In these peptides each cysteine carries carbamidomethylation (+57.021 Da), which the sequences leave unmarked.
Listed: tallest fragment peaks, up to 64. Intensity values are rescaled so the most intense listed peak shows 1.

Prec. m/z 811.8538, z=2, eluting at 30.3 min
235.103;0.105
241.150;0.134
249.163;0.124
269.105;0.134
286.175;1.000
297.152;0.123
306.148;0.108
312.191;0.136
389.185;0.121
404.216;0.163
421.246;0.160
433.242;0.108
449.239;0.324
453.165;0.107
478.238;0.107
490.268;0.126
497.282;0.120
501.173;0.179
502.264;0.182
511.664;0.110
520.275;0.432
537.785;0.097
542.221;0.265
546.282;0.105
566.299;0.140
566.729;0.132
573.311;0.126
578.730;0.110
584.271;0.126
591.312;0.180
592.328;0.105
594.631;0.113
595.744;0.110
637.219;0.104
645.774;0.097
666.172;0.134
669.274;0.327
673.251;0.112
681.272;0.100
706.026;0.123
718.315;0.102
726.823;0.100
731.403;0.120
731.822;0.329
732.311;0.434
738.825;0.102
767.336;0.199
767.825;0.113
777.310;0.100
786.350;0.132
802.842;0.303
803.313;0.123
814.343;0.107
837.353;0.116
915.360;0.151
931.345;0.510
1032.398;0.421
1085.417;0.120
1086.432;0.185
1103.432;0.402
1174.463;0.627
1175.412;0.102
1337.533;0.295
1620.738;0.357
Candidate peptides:
1) TALYAATEEMHDEAA (prob. 0.99)
Chemical formula: C68H103N17O27S; Intensity explained: 53%; Bond coverage: 9 of 14; From protein: Proline--tRNA ligase (proS, B8GWT1); Protein positions: 252-266; Species: Caulobacter vibrioides; Neutral mass: 1621.693 Da; Cleavage: one end was not made by the enzyme; Order not shown by the fragments: T1-L3, H11-E13
Interpreted peaks: 542.221 = y5, 673.251 = y6, 931.345 = y8, 1032.398 = y9, 1103.432 = y10, 1174.463 = y11, 1337.533 = y12, 669.274 = y12^2, 286.175 = b3, 449.239 = b4, 520.275 = b5, 591.312 = b6, 731.822 = b13^2, 767.336 = b14^2, 1085.417 = y10-18, 578.730 = y11-18^2, 502.264 = b5-18, 573.311 = b6-18, 421.246 = a4, 802.842 = prec-18^2, 269.105 = internal-MH

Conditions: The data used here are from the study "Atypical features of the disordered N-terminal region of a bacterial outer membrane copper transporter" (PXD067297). Source species: Caulobacter vibrioides NA1000. The sample: strain: NA1000; medium: PYE. For digestion, trypsin was used. Acquired on timsTOF Pro.